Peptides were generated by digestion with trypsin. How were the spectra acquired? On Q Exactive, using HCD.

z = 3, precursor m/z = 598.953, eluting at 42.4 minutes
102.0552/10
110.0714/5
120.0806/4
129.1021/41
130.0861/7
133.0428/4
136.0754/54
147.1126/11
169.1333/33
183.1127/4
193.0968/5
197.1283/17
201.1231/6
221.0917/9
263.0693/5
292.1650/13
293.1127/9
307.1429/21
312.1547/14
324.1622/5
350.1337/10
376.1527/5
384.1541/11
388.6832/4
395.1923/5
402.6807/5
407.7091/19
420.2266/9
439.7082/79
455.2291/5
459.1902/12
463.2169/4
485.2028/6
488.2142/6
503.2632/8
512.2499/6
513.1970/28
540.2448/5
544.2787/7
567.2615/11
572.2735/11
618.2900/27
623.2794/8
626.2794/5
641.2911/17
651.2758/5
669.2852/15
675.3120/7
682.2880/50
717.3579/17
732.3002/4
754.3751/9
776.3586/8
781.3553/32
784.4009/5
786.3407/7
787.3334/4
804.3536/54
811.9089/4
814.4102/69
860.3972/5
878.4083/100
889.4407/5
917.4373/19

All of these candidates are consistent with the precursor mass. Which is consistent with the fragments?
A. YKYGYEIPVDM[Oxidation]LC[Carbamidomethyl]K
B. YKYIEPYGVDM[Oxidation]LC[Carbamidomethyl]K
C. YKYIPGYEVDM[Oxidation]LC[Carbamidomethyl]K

A; YKYGYEIPVDM[Oxidation]LC[Carbamidomethyl]K. Ion matches (b and y): 15 for A, 8 for B and 8 for C.

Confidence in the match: almost certain
Fragment matches: 102.0552 [immonium E] | 129.1021 [y1-H2O] | 130.0861 [y1-NH3] | 133.0428 [immonium C(cam)] | 136.0754 [immonium Y] | 147.1126 [y1] | 169.1333 [internal PV-CO] | 193.0968 [internal YG-CO] | 197.1283 [internal PV] | 221.0917 [internal YG] | 263.0693 [internal DM[Oxidation]] | 292.1650 [b2] | 293.1127 [internal YE] | 307.1429 [y2] | 312.1547 [internal PVD] | 350.1337 [internal GYE] | 376.1527 [internal DM[Oxidation]L] | 384.1541 [internal YGY] | 402.6807 [b6^2] | 407.7091 [y7-CH4SO^2] | 420.2266 [y3] | 439.7082 [y7^2] | 455.2291 [b3] | 459.1902 [internal PVDM[Oxidation]] | 463.2169 [internal GYEI] | 503.2632 [y4-CH4SO] | 512.2499 [b4] | 513.1970 [internal YGYE] | 567.2615 [y4] | 572.2735 [internal PVDM[Oxidation]L] | 618.2900 [y5-CH4SO] | 675.3120 [b5] | 682.2880 [y5] | 717.3579 [y6-CH4SO] | 732.3002 [internal PVDM[Oxidation]LC[Carbamidomethyl]] | 776.3586 [a6] | 781.3553 [y6] | 786.3407 [b6-H2O] | 787.3334 [b6-NH3] | 804.3536 [b6] | 814.4102 [y7-CH4SO] | 860.3972 [y7-H2O] | 878.4083 [y7] | 889.4407 [a7] | 917.4373 [b7]